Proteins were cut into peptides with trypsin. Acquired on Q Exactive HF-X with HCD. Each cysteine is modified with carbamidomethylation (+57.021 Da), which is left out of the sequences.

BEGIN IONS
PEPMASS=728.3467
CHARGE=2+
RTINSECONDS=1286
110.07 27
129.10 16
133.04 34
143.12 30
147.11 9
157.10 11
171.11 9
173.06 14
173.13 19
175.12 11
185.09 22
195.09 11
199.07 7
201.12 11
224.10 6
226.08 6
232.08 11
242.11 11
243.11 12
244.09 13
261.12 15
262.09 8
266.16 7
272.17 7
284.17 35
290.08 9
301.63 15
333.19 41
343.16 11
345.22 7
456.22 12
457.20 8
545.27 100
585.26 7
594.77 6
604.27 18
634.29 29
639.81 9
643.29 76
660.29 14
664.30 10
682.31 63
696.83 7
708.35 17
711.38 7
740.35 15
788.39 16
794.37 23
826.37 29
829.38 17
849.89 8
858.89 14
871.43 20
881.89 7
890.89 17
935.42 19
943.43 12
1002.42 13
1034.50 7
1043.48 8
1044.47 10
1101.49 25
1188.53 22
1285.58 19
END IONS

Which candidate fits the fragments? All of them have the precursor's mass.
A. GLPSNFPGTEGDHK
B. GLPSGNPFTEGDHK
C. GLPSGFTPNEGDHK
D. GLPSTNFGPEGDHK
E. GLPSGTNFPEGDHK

It is E, GLPSGTNFPEGDHK.

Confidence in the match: secure, 99%
Fragment annotation: 110.07 (imm. H); 129.10 (y1-H2O); 143.12 (a2); 147.11 (y1); 171.11 (b2); 224.10 (int. PSG-H2O); 242.11 (int. PSG); 266.16 (y2-H2O); 284.17 (y2); 343.16 (int. PSGT); 456.22 (y4); 457.20 (int. PSGTN); 585.26 (y5); 594.77 (y11++); 604.27 (int. PSGTNF); 634.29 (y12-H2O++); 643.29 (y12++); 664.30 (y6-H2O); 682.31 (y6); 829.38 (y7); 871.43 (b9); 943.43 (y8); 1044.47 (y9); 1101.49 (y10); 1188.53 (y11); 1285.58 (y12)